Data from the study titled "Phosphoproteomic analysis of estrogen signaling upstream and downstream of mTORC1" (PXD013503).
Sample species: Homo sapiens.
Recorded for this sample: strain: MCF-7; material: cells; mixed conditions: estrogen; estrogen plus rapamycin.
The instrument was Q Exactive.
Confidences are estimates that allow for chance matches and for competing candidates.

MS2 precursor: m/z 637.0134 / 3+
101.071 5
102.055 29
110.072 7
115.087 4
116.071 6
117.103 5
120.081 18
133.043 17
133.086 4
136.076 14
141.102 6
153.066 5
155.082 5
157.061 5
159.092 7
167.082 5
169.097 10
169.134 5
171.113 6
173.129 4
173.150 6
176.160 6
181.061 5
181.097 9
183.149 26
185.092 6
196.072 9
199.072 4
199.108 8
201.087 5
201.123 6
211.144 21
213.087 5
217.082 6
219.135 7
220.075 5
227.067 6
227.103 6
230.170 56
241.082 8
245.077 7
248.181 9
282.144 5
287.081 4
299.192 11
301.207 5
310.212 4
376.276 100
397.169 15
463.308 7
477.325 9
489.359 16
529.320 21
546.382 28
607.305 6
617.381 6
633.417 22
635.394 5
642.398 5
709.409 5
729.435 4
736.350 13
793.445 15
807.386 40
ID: [TMT6plex]-S[Phospho]PLEAPLVC[Carbamidomethyl]SGLK[TMT6plex] [0.99]
Modifications: a TMT 6/10/11-plex tag on the N-terminus, phosphorylation on S1, carbamidomethylation on C9 and a TMT 6/10/11-plex tag on K13
Precursor mass error: -0.7 ppm
Explained intensity: 49%
Cleavages seen: 9 of 12
Protein's organism: Homo sapiens
Order not fixed by the main ion series: P2-L3, P6-V8
Fragment matches: imm(E) 102.055 | imm(C(cam)) 133.043 | whole tag 230.170 | int PLV 310.212 | y1 376.276 | b1 397.169 | y2 489.359 | y3 546.382 | b3 607.305 | y4 633.417 | b5-H3PO4 709.409 | b4 736.350 | y5 793.445 | b5 807.386